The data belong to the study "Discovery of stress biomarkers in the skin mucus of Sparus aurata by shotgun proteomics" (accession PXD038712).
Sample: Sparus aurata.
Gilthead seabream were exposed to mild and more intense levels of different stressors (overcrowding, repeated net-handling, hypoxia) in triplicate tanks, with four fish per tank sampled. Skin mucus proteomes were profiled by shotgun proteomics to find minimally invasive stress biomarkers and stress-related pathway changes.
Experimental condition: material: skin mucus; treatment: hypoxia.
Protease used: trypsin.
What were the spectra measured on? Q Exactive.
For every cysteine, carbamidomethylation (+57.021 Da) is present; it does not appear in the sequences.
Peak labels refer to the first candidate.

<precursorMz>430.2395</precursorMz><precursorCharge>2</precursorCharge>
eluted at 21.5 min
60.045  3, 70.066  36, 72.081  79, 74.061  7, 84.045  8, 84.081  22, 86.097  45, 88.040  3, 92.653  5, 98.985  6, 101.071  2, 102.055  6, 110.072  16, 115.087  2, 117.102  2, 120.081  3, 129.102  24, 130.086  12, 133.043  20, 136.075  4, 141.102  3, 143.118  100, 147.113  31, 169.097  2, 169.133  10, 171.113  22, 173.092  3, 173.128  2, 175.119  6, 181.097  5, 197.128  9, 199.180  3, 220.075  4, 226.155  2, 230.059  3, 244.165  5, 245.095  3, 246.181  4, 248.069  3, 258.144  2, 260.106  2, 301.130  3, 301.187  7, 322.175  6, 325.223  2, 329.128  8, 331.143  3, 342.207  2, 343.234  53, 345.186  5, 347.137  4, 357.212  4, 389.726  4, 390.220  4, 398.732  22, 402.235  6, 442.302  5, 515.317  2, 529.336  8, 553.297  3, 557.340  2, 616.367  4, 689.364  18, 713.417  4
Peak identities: 143.12 a2+, 72.08 immonium V, 343.23 y3+, 70.07 immonium P, 147.11 y1+, 129.10 y1-H2O+, 84.08 immonium K-NH3, 171.11 b2+, 133.04 immonium C(cam), 689.36 y6+, 130.09 y1-NH3+, 169.13 internal VP-CO, 197.13 internal VP, 329.13 internal VCS-H2O, 529.34 y5+, 442.30 y4+, 345.19 y6++, 347.14 internal VCS, 246.18 y2+, 220.08 internal CS-CO, 60.05 immonium S, 248.07 internal CS, 331.14 b3+, 230.06 internal CS-H2O, 325.22 y3-H2O+, 260.11 internal VC
Proposed sequence: AVCSVPVK, 99%
Modified residues: only the fixed ones
Formula: C37H66N10O11S
Calculated mass: 858.4633 Da
Precursor mass error: +1.3 ppm
Share of listed intensity explained: 69%
Backbone bonds with an ion: 6 of 7
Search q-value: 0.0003
Protein match: Uncharacterized LOC115591284 (LOC115591284, A0A671UTC1)
Protein's organism: Sparus aurata
Precursor neutral mass: 858.464 Da